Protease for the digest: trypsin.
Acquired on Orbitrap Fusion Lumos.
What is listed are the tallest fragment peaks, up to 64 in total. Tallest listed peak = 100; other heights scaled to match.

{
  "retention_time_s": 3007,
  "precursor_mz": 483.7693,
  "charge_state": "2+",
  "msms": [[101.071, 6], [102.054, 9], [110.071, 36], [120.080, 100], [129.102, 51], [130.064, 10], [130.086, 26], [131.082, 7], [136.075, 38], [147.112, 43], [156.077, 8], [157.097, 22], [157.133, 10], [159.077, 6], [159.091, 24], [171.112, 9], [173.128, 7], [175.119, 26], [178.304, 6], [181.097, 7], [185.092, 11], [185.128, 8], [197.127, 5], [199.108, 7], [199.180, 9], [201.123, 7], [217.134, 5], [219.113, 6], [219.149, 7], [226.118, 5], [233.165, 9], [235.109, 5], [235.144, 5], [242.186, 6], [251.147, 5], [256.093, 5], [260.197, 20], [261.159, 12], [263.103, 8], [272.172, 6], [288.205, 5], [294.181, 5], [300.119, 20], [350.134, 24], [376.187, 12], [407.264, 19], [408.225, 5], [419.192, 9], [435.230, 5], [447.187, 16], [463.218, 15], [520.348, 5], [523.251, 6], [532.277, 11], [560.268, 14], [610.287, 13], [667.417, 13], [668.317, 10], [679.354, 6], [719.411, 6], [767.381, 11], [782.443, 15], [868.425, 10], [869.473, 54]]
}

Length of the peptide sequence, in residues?
8 residues in total.

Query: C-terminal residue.
Lysine (K)

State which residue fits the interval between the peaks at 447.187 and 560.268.
The observed gap, 113.081, agrees with the residue mass of leucine or isoleucine (L/I), 113.084.

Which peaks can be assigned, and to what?
y1: 147.112
y2: 260.197
y3: 407.264
y4: 520.348
y5: 667.417
y6: 782.443
y7: 869.473
b2: 185.092
b3: 300.119
b4: 447.187
b5: 560.268
y1-H2O: 129.102
y1-NH3: 130.086
y2-H2O: 242.186
a2: 157.097
a4: 419.192
a5: 532.277
int FL-CO: 233.165
int DF-CO: 235.109
int FL: 261.159
int DF: 263.103
int SDF: 350.134
int DFL: 376.187
int FLF: 408.225
int SDFL: 463.218
int DFLF: 523.251
immonium F: 120.080

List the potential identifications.
  PSDFLFLK, 0.99

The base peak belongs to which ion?
m/z 120.080: immonium F, the immonium ion of phenylalanine.

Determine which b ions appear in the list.
b2, b3, b4 and b5.

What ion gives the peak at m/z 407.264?
mz=407.264; ion=y3; description=the last 3 residues (FLK), charge 1+

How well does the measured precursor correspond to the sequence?
+1.9 ppm, based on a calculated m/z of 483.7684.